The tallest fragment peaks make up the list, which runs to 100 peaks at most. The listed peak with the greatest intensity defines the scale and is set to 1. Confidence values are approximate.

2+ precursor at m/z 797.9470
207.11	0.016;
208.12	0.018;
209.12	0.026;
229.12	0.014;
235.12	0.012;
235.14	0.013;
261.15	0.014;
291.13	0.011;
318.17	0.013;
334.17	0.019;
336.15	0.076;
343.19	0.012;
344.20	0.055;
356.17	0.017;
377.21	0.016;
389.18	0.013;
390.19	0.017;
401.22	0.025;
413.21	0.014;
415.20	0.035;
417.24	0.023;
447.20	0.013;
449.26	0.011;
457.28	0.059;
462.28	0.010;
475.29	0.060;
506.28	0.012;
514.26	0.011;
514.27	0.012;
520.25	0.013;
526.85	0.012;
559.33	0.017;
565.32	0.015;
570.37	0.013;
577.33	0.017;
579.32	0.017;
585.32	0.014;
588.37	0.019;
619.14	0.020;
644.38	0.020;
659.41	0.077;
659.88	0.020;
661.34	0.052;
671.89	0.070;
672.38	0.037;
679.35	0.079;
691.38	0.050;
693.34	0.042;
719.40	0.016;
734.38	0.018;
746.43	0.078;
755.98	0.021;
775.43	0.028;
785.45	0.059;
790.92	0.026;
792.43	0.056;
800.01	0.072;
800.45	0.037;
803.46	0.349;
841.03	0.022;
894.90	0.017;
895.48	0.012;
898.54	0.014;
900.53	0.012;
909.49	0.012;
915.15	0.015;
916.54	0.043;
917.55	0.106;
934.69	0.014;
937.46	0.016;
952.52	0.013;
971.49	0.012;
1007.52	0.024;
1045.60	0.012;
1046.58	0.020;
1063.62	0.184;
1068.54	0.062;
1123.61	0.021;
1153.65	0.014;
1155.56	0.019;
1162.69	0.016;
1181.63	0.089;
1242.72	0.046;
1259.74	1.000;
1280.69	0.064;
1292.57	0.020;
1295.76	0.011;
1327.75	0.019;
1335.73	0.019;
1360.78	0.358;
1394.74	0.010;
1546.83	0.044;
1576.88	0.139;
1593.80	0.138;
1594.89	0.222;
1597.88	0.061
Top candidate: SFTPVFLGSALK[+86.0368]NK 85%
Monoisotopic mass: 1593.8766 Da | Error: +1.8 ppm | Share of listed intensity explained: 63% | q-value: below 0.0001 | Precursor neutral mass: 1593.879 Da | Order not fixed by the main ion series: S1-F2, N13-K14
Fragment annotation:
- y2, 261.15
- b3, 336.15
- int PVF, 344.20
- b4-H2O, 415.20
- int PVFL, 457.28
- y3, 475.29
- b5-H2O, 514.26
- y4, 588.37
- y5, 659.41
- b6-H2O, 661.34
- y12-H2O 2+, 671.89
- y12-NH3 2+, 672.38
- b6, 679.35
- y6, 746.43
- y7-H2O, 785.45
- b7, 792.43
- y7, 803.46
- y8-H2O, 898.54
- y8, 916.54
- b10, 1007.52
- y9-H2O, 1045.60
- y9-NH3, 1046.58
- y9, 1063.62
- y10, 1162.69
- y11-NH3, 1242.72
- y11, 1259.74
- y12, 1360.78
- p, 1594.89

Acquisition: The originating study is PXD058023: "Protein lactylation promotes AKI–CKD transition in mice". Sampled organism(s): Mus musculus. Sample details: material: kidney. The digest was prepared with trypsin. Instrument | timsTOF Pro. Peaks come from MaxQuant's processed lists, in which most multiply charged fragments are given as 1+.